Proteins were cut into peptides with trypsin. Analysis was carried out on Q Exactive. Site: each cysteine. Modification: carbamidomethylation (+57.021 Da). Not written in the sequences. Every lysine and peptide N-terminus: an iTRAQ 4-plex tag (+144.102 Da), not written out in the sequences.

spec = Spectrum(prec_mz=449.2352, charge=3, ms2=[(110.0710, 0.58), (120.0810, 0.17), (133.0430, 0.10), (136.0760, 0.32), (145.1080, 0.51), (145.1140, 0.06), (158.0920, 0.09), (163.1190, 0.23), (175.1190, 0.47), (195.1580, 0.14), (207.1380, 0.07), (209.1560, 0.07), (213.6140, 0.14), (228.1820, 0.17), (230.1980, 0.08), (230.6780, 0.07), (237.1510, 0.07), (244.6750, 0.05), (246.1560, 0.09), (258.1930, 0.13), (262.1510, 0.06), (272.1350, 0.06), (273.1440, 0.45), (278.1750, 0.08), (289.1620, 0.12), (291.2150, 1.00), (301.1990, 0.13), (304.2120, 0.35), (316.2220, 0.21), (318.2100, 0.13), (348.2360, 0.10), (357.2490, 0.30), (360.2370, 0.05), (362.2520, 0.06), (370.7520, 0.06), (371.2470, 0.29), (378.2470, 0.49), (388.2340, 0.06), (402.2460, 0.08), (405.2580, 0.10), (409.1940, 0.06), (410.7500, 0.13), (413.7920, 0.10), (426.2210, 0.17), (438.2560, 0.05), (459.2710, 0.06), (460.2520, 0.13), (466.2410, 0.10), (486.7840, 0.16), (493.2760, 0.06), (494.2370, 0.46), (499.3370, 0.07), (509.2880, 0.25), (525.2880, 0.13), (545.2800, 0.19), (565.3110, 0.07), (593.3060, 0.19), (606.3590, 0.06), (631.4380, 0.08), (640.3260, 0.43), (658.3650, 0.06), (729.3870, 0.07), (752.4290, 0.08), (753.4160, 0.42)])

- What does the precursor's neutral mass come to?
  With 1.00728 as the proton mass, (m/z − 1.00728) × 3 = 1344.684 Da.

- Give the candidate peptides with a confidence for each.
  1. YGEVIDVHNR (near certain, 99%)

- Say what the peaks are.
  175.1190 -> y1; 289.1620 -> y2; 426.2210 -> y3; 213.6140 -> y3 2+; 525.2880 -> y4; 494.2370 -> b3; 593.3060 -> b4; 158.0920 -> y1-NH3; 272.1350 -> y2-NH3; 409.1940 -> y3-NH3; 466.2410 -> a3; 565.3110 -> a4; 110.0710 -> immonium H; 136.0760 -> immonium Y; 145.1080 -> whole tag

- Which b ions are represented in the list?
  b3 and b4.

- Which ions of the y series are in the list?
  y1, y2, y3 and y4.